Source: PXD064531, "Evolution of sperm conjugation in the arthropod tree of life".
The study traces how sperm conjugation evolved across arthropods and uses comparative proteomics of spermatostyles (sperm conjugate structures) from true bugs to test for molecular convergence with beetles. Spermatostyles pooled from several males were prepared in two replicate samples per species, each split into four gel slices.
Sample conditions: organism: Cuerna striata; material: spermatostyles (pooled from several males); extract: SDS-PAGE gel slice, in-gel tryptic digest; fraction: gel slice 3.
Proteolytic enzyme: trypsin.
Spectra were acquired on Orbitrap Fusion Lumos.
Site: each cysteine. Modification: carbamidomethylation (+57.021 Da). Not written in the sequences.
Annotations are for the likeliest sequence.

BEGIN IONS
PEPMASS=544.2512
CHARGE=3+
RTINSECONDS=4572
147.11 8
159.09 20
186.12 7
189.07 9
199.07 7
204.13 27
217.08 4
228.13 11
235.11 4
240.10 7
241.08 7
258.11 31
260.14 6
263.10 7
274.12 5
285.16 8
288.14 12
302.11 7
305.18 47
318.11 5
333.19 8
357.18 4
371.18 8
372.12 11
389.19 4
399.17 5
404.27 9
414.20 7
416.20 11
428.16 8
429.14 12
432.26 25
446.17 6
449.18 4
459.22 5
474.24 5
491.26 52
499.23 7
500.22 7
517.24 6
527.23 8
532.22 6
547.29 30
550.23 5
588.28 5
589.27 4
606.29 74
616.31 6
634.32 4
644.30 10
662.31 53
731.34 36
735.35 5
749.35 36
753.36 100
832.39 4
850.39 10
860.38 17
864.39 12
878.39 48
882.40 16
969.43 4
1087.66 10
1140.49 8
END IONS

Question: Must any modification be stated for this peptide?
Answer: No modification to report.

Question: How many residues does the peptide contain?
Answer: 14 residues in total.

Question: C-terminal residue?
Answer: K, lysine.

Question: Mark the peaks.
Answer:
147.11	y1
159.09	immonium W
186.12	b2
199.07	int. SE-H2O
204.13	y2
217.08	int. SE
235.11	int. FD-CO
260.14	int. WT-CO
263.10	int. FD
274.12	int. DW-CO
288.14	int. WT
302.11	int. DW
305.18	y3
333.19	b3
404.27	a4
432.26	b4
449.18	int. FDW
474.24	y4-NH3
491.26	y4
547.29	b5
550.23	int. FDWT
588.28	y5-H2O
606.29	y5
634.32	a6
644.30	b6-H2O
662.31	b6
731.34	b7-H2O
735.35	y6-H2O
749.35	b7
753.36	y6
850.39	a8
860.38	b8-H2O
864.39	y7-H2O
878.39	b8
882.40	y7
969.43	y8
1140.49	b10

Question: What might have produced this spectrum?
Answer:
* KGFVDDSEFDWTGK - almost certain, 99%

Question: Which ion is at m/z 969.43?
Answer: m/z 969.43 is labelled y8, which refers to the last 8 residues (SEFDWTGK), charge 1+.